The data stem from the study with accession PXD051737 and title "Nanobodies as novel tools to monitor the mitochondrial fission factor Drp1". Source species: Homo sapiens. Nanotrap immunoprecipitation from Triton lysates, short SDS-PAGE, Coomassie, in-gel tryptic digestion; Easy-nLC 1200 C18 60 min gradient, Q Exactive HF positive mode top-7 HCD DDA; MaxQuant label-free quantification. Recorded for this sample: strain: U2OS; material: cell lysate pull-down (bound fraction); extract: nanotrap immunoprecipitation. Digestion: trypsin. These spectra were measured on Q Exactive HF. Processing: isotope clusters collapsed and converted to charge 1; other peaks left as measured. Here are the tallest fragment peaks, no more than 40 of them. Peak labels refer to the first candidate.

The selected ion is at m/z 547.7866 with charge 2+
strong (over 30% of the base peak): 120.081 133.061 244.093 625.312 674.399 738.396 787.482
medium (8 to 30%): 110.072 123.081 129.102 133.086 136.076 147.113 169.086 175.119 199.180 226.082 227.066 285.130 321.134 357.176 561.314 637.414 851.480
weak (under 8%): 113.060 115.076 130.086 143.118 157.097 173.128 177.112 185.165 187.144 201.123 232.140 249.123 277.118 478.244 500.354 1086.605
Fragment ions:
* 175.12 = y1
* 232.14 = y2
* 478.24 = y4
* 625.31 = y5
* 738.40 = y6
* 851.48 = y7
* 244.09 = b2
* 357.18 = b3
* 561.31 = y5-CH4SO
* 674.40 = y6-CH4SO
* 787.48 = y7-CH4SO
* 226.08 = b2-H2O
* 227.07 = b2-NH3
* 129.10 = VG-CO internal
* 157.10 = VG internal
* 120.08 = imm. F
First choice: DQIIFM(ox)VGR - high
PTMs: oxidation on M6 | Chemical formula: C48H79N13O14S | Precursor mass error: -0.3 ppm | Share of listed intensity explained: 64% | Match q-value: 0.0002 | Neutral mass: 1093.559 Da